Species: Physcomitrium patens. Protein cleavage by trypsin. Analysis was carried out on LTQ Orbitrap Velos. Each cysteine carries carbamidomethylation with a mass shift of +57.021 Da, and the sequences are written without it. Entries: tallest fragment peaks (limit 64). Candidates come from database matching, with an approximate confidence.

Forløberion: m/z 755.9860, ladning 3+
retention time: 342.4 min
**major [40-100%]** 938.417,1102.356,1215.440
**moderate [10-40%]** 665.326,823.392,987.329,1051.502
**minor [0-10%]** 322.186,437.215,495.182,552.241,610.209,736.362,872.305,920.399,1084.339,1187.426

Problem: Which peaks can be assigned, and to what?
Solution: 322.186 -> y2; 437.215 -> y3; 495.182 -> b4; 552.241 -> y4; 610.209 -> b5; 665.326 -> y5; 736.362 -> y6; 823.392 -> y7; 872.305 -> b7; 920.399 -> y8-H2O; 938.417 -> y8; 987.329 -> b8; 1051.502 -> y9; 1084.339 -> b9-H2O; 1102.356 -> b9; 1215.440 -> b10

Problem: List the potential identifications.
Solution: [+42.0106]-ADHEDFDDDLLDSALDDFR (almost certain, 99%)

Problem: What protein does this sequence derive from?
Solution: Uncharacterized protein (LOC112294162, A0A2K1L1U9), residues 2 to 20.

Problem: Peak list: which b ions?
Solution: b4, b5, b7, b8, b9 and b10.

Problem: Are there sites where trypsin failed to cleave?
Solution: Missed sites: 0.

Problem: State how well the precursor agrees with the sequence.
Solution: The mass error is +0.7 ppm, as the calculated m/z is 755.9855.